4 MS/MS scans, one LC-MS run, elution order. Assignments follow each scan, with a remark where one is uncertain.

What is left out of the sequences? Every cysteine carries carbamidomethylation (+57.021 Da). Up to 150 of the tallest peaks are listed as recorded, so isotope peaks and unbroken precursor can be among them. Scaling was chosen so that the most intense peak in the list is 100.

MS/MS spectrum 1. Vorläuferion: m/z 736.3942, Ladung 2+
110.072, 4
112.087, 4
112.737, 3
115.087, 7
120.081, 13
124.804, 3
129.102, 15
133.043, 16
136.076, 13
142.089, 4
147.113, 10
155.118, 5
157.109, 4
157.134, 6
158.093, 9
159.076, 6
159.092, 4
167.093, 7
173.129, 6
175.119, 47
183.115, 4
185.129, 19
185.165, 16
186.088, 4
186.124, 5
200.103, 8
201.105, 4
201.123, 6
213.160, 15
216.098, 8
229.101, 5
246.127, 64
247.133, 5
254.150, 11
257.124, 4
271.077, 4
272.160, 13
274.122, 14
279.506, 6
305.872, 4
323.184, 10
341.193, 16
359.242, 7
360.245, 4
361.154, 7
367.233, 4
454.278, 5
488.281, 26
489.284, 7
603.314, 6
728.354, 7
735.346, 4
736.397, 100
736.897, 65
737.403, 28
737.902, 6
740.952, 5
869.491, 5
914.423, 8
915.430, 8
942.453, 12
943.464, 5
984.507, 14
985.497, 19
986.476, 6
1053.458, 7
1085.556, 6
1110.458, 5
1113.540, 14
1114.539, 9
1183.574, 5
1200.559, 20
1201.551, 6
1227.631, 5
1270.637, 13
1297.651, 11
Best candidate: IASLQAERDELAR - near certain
Formula: C61H106N20O22
Species: Elysia crispata
Neutral mass: 1470.774 Da
Order not shown by the fragments: I1-A2, L4-R8, L11-A12
Ions assigned: y1 = 175.119 | y3 = 359.242 | y4 = 488.281 | y5 = 603.314 | b2 = 185.129 | b3 = 272.160 | b8 = 869.491 | b9 = 984.507 | b10 = 1113.540 | b12 = 1297.651 | y1-H2O = 157.109 | y1-NH3 = 158.093 | y8-NH3 = 942.453 | y11-NH3 = 1270.637 | b3-H2O = 254.150 | b4-H2O = 367.233 | a2 = 157.134 | a10 = 1085.556 | precursor²⁺ = 736.397 | Imm-R-NH3 = 112.087 | y4+i = 489.284 | precursor²⁺+i = 736.897 | precursor²⁺+2i = 737.403 | precursor²⁺+3i = 737.902 | y8-NH3+i = 943.464 | b10+i = 1114.539

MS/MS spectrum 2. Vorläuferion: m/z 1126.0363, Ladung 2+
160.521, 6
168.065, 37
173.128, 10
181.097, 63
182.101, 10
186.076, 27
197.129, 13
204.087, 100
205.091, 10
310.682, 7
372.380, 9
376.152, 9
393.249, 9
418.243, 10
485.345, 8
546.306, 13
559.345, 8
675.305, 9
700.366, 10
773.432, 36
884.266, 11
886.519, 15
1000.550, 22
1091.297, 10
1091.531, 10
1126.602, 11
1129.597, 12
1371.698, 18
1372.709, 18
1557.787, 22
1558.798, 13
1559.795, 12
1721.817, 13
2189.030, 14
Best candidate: TVDNTYWNQENLGGIQATAR - very likely
Formula: C96H147N29O34
Species: Elysia crispata
Neutral mass: 2250.058 Da
Order not shown by the fragments: T1-Y6, N8-Q9, G13-I15, A17-R20
Ions assigned: y4 = 418.243 | y5 = 546.306 | y8 = 773.432 | y9 = 886.519 | y10 = 1000.550 | y11 = 1129.597 | y13 = 1371.698 | y14 = 1557.787 | a2 = 173.128 | y13+i = 1372.709 | y14+i = 1558.798 | y14+2i = 1559.795

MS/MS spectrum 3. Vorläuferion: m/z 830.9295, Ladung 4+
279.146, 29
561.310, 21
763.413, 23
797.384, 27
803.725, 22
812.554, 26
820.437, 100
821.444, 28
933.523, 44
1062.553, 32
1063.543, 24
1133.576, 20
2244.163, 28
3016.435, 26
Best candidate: IPPYYYIHVLDQNTNVTNIEIGPQTYVR - toss-up
Neutral mass: 3319.689 Da
Ions assigned: y6 = 763.413 | y7 = 820.437 | y8 = 933.523 | y9 = 1062.553 | b6 = 797.384 | y7+i = 821.444

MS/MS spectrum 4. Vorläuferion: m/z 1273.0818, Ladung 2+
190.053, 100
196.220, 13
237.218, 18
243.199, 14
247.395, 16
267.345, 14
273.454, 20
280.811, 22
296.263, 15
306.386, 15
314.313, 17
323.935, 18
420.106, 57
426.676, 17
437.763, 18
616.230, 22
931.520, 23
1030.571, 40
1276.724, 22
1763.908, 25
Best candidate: (ac)-M(ox)DDFQSGEETAFVVDEVTNIIK - very likely
Formula: C110H169N25O42S
Species: Elysia crispata
Neutral mass: 2544.149 Da
Order not shown by the fragments: F4-S6, G7-A11, F12-V13, D15-K22
Ions assigned: y8 = 931.520 | y9 = 1030.571 | y11 = 1276.724 | y16 = 1763.908 | b1 = 190.053 | b3 = 420.106

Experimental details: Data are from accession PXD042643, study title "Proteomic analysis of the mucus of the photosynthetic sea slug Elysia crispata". Sample: Elysia crispata. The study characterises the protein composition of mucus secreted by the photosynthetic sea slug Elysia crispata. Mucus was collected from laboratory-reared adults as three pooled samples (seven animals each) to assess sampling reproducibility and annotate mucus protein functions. Sample details: material: mucus; time: adult. Peptides were generated by digestion with trypsin. Fragment spectra were generated by HCD and measured on Q Exactive.